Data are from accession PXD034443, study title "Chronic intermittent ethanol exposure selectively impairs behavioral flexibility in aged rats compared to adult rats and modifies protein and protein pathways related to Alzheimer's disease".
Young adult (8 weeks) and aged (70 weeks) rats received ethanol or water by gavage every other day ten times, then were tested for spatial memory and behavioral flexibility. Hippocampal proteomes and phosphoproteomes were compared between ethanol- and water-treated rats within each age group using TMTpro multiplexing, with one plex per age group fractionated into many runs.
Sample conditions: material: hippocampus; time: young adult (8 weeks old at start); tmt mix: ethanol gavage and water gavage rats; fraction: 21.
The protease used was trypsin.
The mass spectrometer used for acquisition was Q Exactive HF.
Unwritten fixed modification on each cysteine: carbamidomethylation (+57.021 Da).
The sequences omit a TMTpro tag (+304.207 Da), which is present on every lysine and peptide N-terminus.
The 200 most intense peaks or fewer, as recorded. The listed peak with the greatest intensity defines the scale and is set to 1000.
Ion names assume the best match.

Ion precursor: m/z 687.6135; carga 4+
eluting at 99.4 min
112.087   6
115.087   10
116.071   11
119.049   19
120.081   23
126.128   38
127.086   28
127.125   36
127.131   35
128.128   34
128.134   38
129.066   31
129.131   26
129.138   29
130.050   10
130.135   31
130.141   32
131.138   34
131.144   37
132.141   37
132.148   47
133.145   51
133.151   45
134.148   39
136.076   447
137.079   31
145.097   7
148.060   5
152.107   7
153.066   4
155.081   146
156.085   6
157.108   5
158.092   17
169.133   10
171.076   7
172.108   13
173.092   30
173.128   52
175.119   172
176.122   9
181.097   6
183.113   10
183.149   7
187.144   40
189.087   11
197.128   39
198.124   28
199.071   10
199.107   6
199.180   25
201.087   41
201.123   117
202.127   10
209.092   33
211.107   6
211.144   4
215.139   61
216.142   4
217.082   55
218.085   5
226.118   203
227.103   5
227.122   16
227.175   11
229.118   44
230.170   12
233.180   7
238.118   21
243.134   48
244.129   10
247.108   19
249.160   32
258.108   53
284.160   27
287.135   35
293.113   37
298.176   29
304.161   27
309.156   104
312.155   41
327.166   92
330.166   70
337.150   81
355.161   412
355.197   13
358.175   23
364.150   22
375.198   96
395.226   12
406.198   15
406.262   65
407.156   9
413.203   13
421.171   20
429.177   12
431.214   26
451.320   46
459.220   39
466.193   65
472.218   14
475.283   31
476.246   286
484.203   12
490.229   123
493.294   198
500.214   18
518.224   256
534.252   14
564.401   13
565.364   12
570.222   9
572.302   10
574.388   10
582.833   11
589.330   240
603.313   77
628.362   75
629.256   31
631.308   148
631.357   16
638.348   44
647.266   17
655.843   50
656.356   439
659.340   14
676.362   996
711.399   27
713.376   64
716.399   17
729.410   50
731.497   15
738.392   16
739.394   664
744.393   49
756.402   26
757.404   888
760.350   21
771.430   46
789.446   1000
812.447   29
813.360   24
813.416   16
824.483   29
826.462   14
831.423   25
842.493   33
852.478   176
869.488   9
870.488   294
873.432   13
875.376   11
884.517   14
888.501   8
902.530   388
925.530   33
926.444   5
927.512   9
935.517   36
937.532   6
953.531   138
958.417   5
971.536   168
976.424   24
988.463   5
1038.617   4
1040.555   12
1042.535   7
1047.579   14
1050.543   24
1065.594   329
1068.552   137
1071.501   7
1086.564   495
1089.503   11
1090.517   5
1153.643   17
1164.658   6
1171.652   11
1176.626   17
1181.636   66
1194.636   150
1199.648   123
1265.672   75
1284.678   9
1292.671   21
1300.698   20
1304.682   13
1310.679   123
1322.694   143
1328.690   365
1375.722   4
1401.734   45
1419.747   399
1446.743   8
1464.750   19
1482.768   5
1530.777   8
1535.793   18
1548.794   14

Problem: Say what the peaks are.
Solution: 112.087: Imm-R-17; 126.128: reporter; 127.086: internal PG-28; 127.125: reporter; 127.131: reporter; 128.128: reporter; 128.134: reporter; 129.066: internal GA; 129.131: reporter; 129.138: reporter; 130.135: reporter; 130.141: reporter; 131.138: reporter; 131.144: reporter; 132.141: reporter; 132.148: reporter; 133.145: reporter; 133.151: reporter; 134.148: reporter; 136.076: Imm-Y; 137.079: Imm-Y M+1; 145.097: internal TA-28; 155.081: internal PG; 156.085: internal PG M+1; 157.108: y1-18; 158.092: y1-17; 173.092: internal TA; 173.128: internal IS-28; 175.119: y1; 176.122: y1 M+1; 183.113: internal IS-18; 187.144: internal TL-28; 189.087: internal TD-28; 197.128: internal TL-18; 199.071: internal TD-18; 199.107: internal EP-28; 199.180: internal II-28; 201.087: internal AE; 201.123: internal IS; 202.127: internal IS M+1; 209.092: internal EP-18; 215.139: internal TL; 216.142: internal TL M+1; 217.082: internal TD; 218.085: internal TD M+1; 226.118: internal PGA; 227.103: internal EP; 227.122: internal PGA M+1; 227.175: internal II; 229.118: internal DL; 243.134: internal LE; 258.108: internal GAE; 287.135: y2-17; 293.113: internal EY; 304.161: y2; 312.155: internal LTD-18; 330.166: internal LTD; 355.161: internal EPGA; 358.175: y3-17; 364.150: internal AEY; 375.198: y3; 395.226: y7^2; 406.198: internal EYI; 406.262: b1; 421.171: internal GAEY; 431.214: internal TLTD; 459.220: y4-17; 475.283: b2-18; 476.246: y4; 493.294: b2; 518.224: internal PGAEY; 572.302: y5-17; 589.330: y5; 628.362: a3; 631.308: internal PGAEYI; 638.348: b3-18; 656.356: b3; 659.340: y6-17; 676.362: y6; 729.410: a4; 739.394: b4-18; 757.404: b4; 771.430: y7-18; 789.446: y7; 842.493: a5; 852.478: b5-18; 870.488: b5; 884.517: y8-18; 902.530: y8; 953.531: b6-18; 971.536: b6; 1047.579: y9-18; 1065.594: y9; 1068.552: b7-18; 1086.564: b7; 1171.652: a8; 1176.626: y10-18; 1181.636: b8-18; 1194.636: y10; 1199.648: b8; 1265.672: y11; 1300.698: a9; 1304.682: y12-18; 1310.679: b9-18; 1322.694: y12; 1328.690: b9; 1401.734: y13-18; 1419.747: y13; 1464.750: b11-18; 1482.768: b11; 1530.777: y14-18; 1535.793: b12-18; 1548.794: y14

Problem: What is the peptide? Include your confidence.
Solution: TSYTLTDLEPGAEYIISITAER (prob. 99%)

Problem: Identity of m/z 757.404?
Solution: What appears at m/z 757.404 is b4, namely the first 4 residues (TSYT), charge 1+.

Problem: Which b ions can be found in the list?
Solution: b1, b2, b3, b4, b5, b6, b7, b8, b9 and b11.